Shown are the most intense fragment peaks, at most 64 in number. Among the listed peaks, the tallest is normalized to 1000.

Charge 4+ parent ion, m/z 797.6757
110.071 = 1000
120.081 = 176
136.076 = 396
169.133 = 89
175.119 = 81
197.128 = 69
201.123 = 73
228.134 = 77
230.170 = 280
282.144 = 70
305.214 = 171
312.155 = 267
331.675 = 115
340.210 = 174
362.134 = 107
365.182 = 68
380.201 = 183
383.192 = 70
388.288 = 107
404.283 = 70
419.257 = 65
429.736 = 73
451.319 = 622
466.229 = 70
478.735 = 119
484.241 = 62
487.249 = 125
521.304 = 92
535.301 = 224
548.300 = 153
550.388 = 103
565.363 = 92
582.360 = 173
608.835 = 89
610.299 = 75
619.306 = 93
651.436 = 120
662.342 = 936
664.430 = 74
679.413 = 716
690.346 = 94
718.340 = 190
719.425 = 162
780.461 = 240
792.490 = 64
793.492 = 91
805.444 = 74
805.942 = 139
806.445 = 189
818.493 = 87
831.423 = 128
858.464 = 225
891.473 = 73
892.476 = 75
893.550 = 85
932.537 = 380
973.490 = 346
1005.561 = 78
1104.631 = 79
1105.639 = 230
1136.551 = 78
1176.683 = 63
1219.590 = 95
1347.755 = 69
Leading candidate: [TMTpro]-NENPVDYTVQIPPSTTYAITPMK[TMTpro]
Confidence in the match: firm, 99%
Alternative assignments: none in contention
Mods: a TMTpro tag on the N-terminus and a TMTpro tag on K23
Monoisotopic mass: 3186.6768 Da
Mass error: -1.0 ppm
Intensity explained: 50%
Bonds covered: 12 of 22
Source protein: Interleukin enhancer-binding factor 3 (ILF3, Q12906)
Location: 349-371
Species: Homo sapiens
Observed mass: 3186.674 Da
Fragment matches:
110.071 = 1000 "?"
120.081 = 176 "?"
136.076 = 396 "imm(Y)"
169.133 = 89 "internal PV-CO"
175.119 = 81 "?"
197.128 = 69 "internal PV"
201.123 = 73 "internal TV"
228.134 = 77 "internal VQ"
230.170 = 280 "?"
282.144 = 70 "internal PPS"
305.214 = 171 "whole tag"
312.155 = 267 "internal PVD"
331.675 = 115 "?"
340.210 = 174 "y(3)++"
362.134 = 107 "?"
365.182 = 68 "?"
380.201 = 183 "?"
383.192 = 70 "internal PPST"
388.288 = 107 "?"
404.283 = 70 "?"
419.257 = 65 "b(1)"
429.736 = 73 "?"
451.319 = 622 "y(1)"
466.229 = 70 "?"
478.735 = 119 "?"
484.241 = 62 "internal PPSTT"
487.249 = 125 "?"
521.304 = 92 "?"
535.301 = 224 "?"
548.300 = 153 "b(2)"
550.388 = 103 "?"
565.363 = 92 "?"
582.360 = 173 "y(2)"
608.835 = 89 "?"
610.299 = 75 "?"
619.306 = 93 "?"
651.436 = 120 "?"
662.342 = 936 "b(3)"
664.430 = 74 "?"
679.413 = 716 "y(3)"
690.346 = 94 "?"
718.340 = 190 "?"
719.425 = 162 "?"
780.461 = 240 "y(4)"
792.490 = 64 "?"
793.492 = 91 "?"
805.444 = 74 "?"
805.942 = 139 "y(12)++"
806.445 = 189 "y(12)++ 13C"
818.493 = 87 "?"
831.423 = 128 "?"
858.464 = 225 "b(5)"
891.473 = 73 "?"
892.476 = 75 "?"
893.550 = 85 "y(5)"
932.537 = 380 "?"
973.490 = 346 "b(6)"
1005.561 = 78 "?"
1104.631 = 79 "?"
1105.639 = 230 "?"
1136.551 = 78 "b(7)"
1176.683 = 63 "?"
1219.590 = 95 "b(8)-H2O"
1347.755 = 69 "?"

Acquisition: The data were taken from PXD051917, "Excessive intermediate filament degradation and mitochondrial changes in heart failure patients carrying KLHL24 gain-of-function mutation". Species: Homo sapiens. Protein digestion was performed with trypsin. Instrument: Orbitrap Exploris 480; fragmentation: HCD.